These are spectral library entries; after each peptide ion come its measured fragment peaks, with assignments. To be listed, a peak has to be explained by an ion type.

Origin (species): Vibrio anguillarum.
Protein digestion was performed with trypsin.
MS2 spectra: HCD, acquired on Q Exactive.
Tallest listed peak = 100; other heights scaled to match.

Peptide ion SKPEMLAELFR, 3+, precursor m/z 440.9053
102.055	39	immonium E
104.053	61	immonium M
112.088	8	immonium R-17
120.081	92	immonium F
157.134	14	internal LA-28
158.093	21	y1-17
173.092	28	internal AE-28
175.119	100	y1
185.129	13	internal LA
199.108	23	b2-17
201.087	26	internal AE
215.139	11	internal EL-28
216.134	20	b2
227.103	84	internal PE
233.165	11	internal LF-28
243.135	12	internal EL
261.159	8	internal LF
305.161	35	y2-17
314.171	11	internal LAE
322.188	57	y2
358.143	65	internal PEM
418.246	7	y3-17
425.203	7	b4-17
435.272	90	y3
471.228	9	internal PEML
546.305	16	y4-18
555.260	6	b5-18
556.244	14	b5-17
564.314	76	y4
573.270	28	b5
635.353	83	y5
686.352	7	b6
748.434	18	y6
Est. probability: 0.95